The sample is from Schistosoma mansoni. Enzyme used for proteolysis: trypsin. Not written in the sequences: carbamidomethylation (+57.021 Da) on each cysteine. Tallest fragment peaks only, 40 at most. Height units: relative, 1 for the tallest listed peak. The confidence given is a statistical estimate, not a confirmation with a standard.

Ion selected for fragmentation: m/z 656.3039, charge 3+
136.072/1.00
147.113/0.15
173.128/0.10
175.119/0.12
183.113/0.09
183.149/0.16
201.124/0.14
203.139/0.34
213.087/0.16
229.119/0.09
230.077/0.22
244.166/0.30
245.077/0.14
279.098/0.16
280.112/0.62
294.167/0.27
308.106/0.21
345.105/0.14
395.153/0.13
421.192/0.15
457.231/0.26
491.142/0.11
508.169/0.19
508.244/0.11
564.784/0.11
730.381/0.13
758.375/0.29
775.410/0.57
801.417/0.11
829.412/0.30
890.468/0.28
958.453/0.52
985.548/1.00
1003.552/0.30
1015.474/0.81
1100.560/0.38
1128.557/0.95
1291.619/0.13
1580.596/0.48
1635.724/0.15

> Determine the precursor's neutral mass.
A neutral mass of 1965.890 Da follows from (m/z − 1.00728) × 3.

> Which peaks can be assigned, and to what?
- 203.139: y2
- 294.167: b2
- 457.231: b3
- 229.119: b3^2
- 758.375: b6
- 829.412: b7
- 958.453: b8
- 1015.474: b9
- 508.244: b9^2
- 1128.557: b10
- 564.784: b10^2
- 1291.619: b11
- 1635.724: b14
- 730.381: a6
- 801.417: a7
- 1100.560: a10
- 345.105: int. DND
- 508.169: int. YDND

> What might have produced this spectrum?
HRYPGFAEGLYDNDELA - 0.99

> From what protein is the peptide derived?
Secreted protein (G4VFV9), residues 69 to 85.

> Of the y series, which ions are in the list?
y2.

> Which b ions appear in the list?
b2, b3, b6, b7, b8, b9, b10, b11 and b14.

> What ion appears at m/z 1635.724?
Ion b14 is the peak at m/z 1635.724: the first 14 residues (HRYPGFAEGLYDND), charge 1+.